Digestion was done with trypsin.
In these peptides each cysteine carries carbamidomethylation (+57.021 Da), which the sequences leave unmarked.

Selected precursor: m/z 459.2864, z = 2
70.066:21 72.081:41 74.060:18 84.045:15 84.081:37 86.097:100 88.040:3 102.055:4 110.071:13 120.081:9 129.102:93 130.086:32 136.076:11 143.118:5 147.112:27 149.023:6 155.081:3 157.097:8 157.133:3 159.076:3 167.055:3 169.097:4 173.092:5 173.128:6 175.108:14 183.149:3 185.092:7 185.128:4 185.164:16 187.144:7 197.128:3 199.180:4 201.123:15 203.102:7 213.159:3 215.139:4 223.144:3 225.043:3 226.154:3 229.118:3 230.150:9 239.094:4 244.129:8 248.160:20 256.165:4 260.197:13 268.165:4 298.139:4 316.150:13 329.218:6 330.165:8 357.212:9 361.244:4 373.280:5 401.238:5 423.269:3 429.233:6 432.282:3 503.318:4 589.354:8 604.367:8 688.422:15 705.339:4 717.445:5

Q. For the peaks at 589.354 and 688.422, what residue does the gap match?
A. Observed 99.068, residue mass 99.068, matched to valine (V).

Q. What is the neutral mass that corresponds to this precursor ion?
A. 916.558 Da, found by subtracting 1.00728 from the m/z and multiplying the difference by 2.

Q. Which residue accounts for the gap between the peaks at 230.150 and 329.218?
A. Gap: 99.068 | Match: valine (V) | Residue mass: 99.068

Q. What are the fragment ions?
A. y(1) +K (147.112), y(2) +L (260.197), y(3) +I (373.280), y(5) +TD (589.354), y(6) +V (688.422), b(2) +TK (230.150), b(3) +V (329.218), y(1)-H2O (129.102), y(1)-NH3 (130.086), a(1) (74.060), internal VTD-H2O (298.139), internal VTD (316.150), internal TDI (330.165), internal VTDI (429.233), immonium V (72.081), immonium K-NH3 (84.081), immonium L/I (86.097), immonium D (88.040)

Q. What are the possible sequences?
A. TKVTDILK
How sure: almost certain
Other possibilities: none

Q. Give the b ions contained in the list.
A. b2 and b3.

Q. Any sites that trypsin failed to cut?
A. Yes, 1; the enzyme did not cut after K2.